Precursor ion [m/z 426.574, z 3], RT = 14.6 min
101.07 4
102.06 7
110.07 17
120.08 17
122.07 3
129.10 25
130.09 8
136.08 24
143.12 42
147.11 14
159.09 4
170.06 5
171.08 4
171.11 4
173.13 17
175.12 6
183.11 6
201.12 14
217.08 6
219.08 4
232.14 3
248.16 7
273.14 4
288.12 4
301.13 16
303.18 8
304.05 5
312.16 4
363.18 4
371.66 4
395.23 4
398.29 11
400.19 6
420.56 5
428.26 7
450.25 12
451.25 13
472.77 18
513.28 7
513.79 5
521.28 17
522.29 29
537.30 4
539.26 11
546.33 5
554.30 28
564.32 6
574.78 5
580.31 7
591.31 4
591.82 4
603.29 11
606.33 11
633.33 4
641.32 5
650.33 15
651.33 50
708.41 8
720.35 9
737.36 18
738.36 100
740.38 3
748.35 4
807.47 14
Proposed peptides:
1. GLYHVKNAFTK | 99%
Formula: C60H92N16O15
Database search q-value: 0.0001
Species: Methanococcus maripaludis
Precursor neutral mass: 1276.700 Da
Order not shown by the fragments: G1-L2, N7-A8
Annotation: immonium H = 110.07; immonium F = 120.08; y1-H2O = 129.10; y1-NH3 = 130.09; immonium Y = 136.08; a2 = 143.12; y1 = 147.11; b2 = 171.11; y2 = 248.16; y3 = 395.23; y8++ = 472.77; y9++ = 554.30; y5 = 580.31; y6 = 708.41; y7 = 807.47

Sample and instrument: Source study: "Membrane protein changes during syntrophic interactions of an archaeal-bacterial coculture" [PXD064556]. The study covers Nitratidesulfovibrio vulgaris str. Hildenborough and Methanococcus maripaludis S2. Conditions of this sample: treatment: monoculture; material: whole cells; medium: CCMA medium, anaerobic, 37 °C; time: stationary phase. Protease used: trypsin. Fragmentation was carried out by HCD, with Orbitrap Exploris 480 as the instrument.